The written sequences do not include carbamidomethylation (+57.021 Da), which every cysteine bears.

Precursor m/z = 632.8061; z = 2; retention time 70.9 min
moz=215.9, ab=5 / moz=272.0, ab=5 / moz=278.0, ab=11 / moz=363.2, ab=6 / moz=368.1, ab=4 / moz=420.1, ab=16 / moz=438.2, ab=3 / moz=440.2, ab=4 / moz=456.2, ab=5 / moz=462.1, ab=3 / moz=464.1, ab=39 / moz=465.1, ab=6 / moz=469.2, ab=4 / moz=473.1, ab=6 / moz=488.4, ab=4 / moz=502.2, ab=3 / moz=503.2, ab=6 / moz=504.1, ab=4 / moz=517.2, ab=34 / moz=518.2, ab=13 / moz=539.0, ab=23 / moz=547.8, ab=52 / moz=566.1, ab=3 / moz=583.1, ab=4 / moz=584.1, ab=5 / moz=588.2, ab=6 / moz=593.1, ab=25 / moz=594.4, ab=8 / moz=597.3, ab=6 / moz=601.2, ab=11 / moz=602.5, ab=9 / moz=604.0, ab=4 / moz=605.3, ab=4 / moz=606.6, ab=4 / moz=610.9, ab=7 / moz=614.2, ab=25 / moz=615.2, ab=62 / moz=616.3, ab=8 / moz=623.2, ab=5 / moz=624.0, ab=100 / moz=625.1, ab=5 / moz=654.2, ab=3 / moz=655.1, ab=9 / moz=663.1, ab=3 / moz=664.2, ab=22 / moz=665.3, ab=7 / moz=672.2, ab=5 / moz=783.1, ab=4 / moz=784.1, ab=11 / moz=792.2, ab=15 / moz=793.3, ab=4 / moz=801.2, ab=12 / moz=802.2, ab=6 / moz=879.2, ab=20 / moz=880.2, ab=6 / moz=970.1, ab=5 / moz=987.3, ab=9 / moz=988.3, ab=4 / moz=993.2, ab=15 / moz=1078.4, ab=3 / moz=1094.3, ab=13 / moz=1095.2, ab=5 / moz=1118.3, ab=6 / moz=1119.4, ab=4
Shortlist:
#1 GITNSQAEWMK	99%
PTMs: none; Molecular formula: C54H85N15O18S; Calculated mass: 1263.5918 Da; Mass error: +4.6 ppm; Cleavages seen: 9 of 10; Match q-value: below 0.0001; Source protein: Flagellar hook-associated protein 3 (flgL, P29744); Protein's organism: Escherichia coli; Precursor neutral mass: 1263.598 Da; Residues whose order the peaks leave open: G1-I2
Ion assignments: 278.0 y2 | 464.1 y3 | 593.1 y4 | 664.2 y5 | 792.2 y6 | 879.2 y7 | 440.2 y7(2+) | 993.2 y8 | 1094.3 y9 | 547.8 y9(2+) | 272.0 b3 | 473.1 b5 | 601.2 b6 | 672.2 b7 | 801.2 b8 | 987.3 b9 | 1118.3 b10 | 368.1 b4-H2O | 583.1 b6-H2O | 584.1 b6-NH3 | 654.2 b7-H2O | 655.1 b7-NH3 | 784.1 b8-NH3 | 624.0 p-H2O(2+) | 465.1 y3 M+1 | 665.3 y5 M+1 | 793.3 y6 M+1 | 802.2 b8 M+1 | 880.2 y7 M+1 | 988.3 b9 M+1 | 1095.2 y9 M+1 | 1119.4 b10 M+1

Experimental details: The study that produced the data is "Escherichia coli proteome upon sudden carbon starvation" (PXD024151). The sample was sourced from Escherichia coli. Recorded for this sample: material: cells. Proteins were subjected to digestion with trypsin. Measured on LTQ Orbitrap Elite (CID). Fragment masses are of low resolution, good to about 0.5 m/z.